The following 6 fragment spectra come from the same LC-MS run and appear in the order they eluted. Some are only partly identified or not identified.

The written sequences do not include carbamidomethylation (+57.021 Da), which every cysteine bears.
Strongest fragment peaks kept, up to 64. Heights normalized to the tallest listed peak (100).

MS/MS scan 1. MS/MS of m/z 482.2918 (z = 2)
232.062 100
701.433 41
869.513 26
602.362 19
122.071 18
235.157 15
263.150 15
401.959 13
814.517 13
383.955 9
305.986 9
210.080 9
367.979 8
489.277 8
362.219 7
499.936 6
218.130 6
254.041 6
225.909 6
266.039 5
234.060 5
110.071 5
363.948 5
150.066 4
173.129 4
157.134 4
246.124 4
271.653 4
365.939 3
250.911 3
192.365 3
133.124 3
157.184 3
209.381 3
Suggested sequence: TFLRLTGR
Certainty: tentative, 45%
Neutral mass: 962.569 Da
Assigned peaks: y5 at 602.362

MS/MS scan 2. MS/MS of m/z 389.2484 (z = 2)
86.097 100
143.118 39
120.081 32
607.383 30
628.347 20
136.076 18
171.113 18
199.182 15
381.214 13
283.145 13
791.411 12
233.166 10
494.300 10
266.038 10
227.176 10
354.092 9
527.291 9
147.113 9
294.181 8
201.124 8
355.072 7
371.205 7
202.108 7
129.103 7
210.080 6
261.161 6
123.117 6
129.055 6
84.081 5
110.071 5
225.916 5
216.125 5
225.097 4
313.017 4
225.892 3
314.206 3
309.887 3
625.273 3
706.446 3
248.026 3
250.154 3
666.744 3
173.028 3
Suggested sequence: AVLLSFK
Certainty: good, 95%
Molecular formula: C38H64N8O9
Neutral mass: 776.482 Da
Assigned peaks: imm L/I at 86.097, a2 at 143.118, imm F at 120.081, y5 at 607.383, b2 at 171.113, LL-CO internal at 199.182, y3 at 381.214, y4 at 494.300, LL internal at 227.176, y1 at 147.113, y2 at 294.181, LS internal at 201.124, y1-H2O at 129.103, imm K-NH3 at 84.081, LLS internal at 314.206, y6 at 706.446

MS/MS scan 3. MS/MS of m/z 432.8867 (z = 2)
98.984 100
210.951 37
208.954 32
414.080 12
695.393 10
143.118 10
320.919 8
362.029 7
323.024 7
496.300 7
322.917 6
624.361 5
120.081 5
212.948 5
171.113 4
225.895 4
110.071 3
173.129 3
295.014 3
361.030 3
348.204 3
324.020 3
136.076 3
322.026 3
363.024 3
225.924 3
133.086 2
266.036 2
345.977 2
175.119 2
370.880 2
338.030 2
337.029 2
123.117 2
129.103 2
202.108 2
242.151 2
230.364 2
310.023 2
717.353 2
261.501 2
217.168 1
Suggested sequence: no reliable match
Neutral mass: 863.759 Da

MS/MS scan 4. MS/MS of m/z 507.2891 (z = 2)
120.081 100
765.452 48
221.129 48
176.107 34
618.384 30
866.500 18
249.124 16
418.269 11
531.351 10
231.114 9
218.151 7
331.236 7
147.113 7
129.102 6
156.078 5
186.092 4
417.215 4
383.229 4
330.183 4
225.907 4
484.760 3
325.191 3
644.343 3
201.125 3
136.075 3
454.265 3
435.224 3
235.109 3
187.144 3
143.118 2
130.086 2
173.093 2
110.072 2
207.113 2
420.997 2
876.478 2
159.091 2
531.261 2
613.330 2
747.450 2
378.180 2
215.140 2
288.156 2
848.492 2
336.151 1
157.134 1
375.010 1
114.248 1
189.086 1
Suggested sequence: unidentified
Neutral mass: 1012.564 Da

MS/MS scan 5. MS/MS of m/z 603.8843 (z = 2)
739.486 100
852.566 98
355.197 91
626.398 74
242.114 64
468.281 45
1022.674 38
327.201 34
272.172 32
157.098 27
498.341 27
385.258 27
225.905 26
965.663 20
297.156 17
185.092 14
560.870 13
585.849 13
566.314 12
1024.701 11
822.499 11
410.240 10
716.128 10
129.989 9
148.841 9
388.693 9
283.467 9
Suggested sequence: LLKDVPGVLPR
Certainty: speculative, 30%
Neutral mass: 1205.754 Da
Assigned peaks: y2 at 272.172, y3 at 385.258, b8 at 822.499

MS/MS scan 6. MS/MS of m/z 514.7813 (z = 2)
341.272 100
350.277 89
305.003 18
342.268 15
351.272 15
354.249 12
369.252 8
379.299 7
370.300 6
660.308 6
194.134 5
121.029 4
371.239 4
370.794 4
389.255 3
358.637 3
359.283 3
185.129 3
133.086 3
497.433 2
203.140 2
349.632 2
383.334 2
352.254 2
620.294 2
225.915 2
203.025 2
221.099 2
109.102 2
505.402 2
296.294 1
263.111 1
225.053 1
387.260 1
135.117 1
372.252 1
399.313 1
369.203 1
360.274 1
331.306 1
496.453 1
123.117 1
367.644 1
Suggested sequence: no reliable match
Neutral mass: 1027.548 Da

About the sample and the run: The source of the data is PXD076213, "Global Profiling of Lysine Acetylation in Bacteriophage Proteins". The study profiles lysine acetylation across the proteome of the Acinetobacter baumannii phage vB_AbaM_DLP3. It compares purified phage particles with phage-infected host cells sampled 15 minutes after infection, and tests several protein solubilisation methods (urea, RapiGest, deoxycholate) to improve coverage. Peptides were produced with trypsin as the protease. Mass spectrometer: Q Exactive HF. Fragmentation method: HCD.